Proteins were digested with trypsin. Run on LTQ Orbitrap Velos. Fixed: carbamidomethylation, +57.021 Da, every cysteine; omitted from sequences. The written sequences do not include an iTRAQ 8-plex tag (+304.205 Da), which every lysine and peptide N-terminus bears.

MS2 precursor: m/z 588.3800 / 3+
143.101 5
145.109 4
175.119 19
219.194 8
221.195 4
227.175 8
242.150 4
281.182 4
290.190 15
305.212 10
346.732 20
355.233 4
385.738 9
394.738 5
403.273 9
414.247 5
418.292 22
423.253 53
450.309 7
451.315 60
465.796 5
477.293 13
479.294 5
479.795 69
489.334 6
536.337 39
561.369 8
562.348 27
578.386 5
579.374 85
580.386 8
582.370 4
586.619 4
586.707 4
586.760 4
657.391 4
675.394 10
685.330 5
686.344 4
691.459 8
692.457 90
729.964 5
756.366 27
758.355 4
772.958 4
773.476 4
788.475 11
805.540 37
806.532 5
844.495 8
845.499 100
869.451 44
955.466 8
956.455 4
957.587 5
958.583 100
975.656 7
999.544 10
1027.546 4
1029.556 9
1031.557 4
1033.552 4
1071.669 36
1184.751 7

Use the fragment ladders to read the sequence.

The precursor at m/z 588.3800 with charge 3+ has a neutral mass of 1762.118 Da.

y series | from C-terminus | start H2O + H+ (19.018):
y1 451.315: +432.297 = K(+304.21)
y2 579.374: +128.059 = Q
y3 692.457: +113.083 = L/I
y4 805.540: +113.083 = L/I
From the final y ion to the whole peptide (MH+): 957.59 = residues left unassigned

b ions read from the N-terminal end; the starting point is a proton (1.007):
b2 477.293: +476.286 = a mass that would fit A + T, after taking off the terminal +304.21
b4 675.394: +198.101 = a mass that would fit P + T
b5 788.475: +113.081 = L/I
b6 845.499: +57.024 = G
b7 958.583: +113.084 = L/I
b8 1071.669: +113.086 = L/I
b9 1184.751: +113.082 = L/I
Taking water and the last b ion from MH+ leaves 560.36 = a mass that would fit K(+304.21) + Q

These steps get as far as <gap 476.286><gap 198.101>LGLLLQK, leaving the gaps open. Leu and Ile weigh the same, so both are written L.

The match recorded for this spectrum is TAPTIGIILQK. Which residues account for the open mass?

476.286 = [iTRAQ8plex]-TA (calculated 476.290)
198.101 = PT (calculated 198.100)
The peptide's calculated mass is 1762.118 Da.

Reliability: 0.99
Fragment matches: 227.175: int. II; 242.150: int. LQ; 290.190: y2++; 305.212: cleaved tag; 346.732: y3++; 355.233: int. ILQ; 403.273: y4++; 451.315: y1; 477.293: b2; 562.348: y2-NH3; 579.374: y2; 582.370: precursor-H2O+++; 675.394: b4; 692.457: y3; 788.475: b5; 805.540: y4; 845.499: b6; 958.583: b7; 1071.669: b8; 1184.751: b9